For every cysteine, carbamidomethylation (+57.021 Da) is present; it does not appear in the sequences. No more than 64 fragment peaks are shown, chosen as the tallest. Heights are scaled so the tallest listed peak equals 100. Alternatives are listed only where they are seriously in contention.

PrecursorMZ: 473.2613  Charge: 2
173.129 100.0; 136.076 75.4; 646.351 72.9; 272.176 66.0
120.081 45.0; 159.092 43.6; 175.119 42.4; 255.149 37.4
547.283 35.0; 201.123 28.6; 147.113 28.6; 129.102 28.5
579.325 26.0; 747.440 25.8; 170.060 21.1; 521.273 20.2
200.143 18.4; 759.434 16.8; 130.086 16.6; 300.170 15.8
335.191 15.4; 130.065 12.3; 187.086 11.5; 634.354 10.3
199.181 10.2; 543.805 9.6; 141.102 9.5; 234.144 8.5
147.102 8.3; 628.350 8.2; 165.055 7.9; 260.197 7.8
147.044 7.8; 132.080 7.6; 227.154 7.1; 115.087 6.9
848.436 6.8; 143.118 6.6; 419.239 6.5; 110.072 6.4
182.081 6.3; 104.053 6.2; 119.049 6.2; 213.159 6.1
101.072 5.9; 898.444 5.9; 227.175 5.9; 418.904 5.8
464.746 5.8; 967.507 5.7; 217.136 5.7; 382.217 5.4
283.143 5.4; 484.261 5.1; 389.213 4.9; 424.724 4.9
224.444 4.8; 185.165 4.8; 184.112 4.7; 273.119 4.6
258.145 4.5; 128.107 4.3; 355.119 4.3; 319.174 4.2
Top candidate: WLVGTVDR (99%)
Modifications: none; Explained intensity: 29%; Residues the ladder does not order: G4-T5, V6-D7
Fragment assignments:
173.129 100.0 "?"; 136.076 75.4 "?"; 646.351 72.9 "y6"; 272.176 66.0 "a2"
120.081 45.0 "?"; 159.092 43.6 "Imm-W"; 175.119 42.4 "y1"; 255.149 37.4 "?"
547.283 35.0 "y5"; 201.123 28.6 "?"; 147.113 28.6 "?"; 129.102 28.5 "?"
579.325 26.0 "?"; 747.440 25.8 "?"; 170.060 21.1 "?"; 521.273 20.2 "?"
200.143 18.4 "?"; 759.434 16.8 "y7"; 130.086 16.6 "?"; 300.170 15.8 "b2"
335.191 15.4 "?"; 130.065 12.3 "?"; 187.086 11.5 "?"; 634.354 10.3 "?"
199.181 10.2 "?"; 543.805 9.6 "?"; 141.102 9.5 "?"; 234.144 8.5 "?"
147.102 8.3 "?"; 628.350 8.2 "?"; 165.055 7.9 "?"; 260.197 7.8 "?"
147.044 7.8 "?"; 132.080 7.6 "?"; 227.154 7.1 "?"; 115.087 6.9 "?"
848.436 6.8 "?"; 143.118 6.6 "?"; 419.239 6.5 "?"; 110.072 6.4 "?"
182.081 6.3 "?"; 104.053 6.2 "?"; 119.049 6.2 "?"; 213.159 6.1 "?"
101.072 5.9 "?"; 898.444 5.9 "?"; 227.175 5.9 "?"; 418.904 5.8 "?"
464.746 5.8 "p-NH3^2"; 967.507 5.7 "?"; 217.136 5.7 "?"; 382.217 5.4 "?"
283.143 5.4 "?"; 484.261 5.1 "?"; 389.213 4.9 "y3"; 424.724 4.9 "?"
224.444 4.8 "?"; 185.165 4.8 "?"; 184.112 4.7 "?"; 273.119 4.6 "y2-NH3"
258.145 4.5 "internal-VGT"; 128.107 4.3 "?"; 355.119 4.3 "?"; 319.174 4.2 "?"

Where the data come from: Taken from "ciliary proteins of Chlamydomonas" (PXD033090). The sample originates from Chlamydomonas reinhardtii. Digestion of the proteins employed trypsin. Instrument: Q Exactive HF, HCD.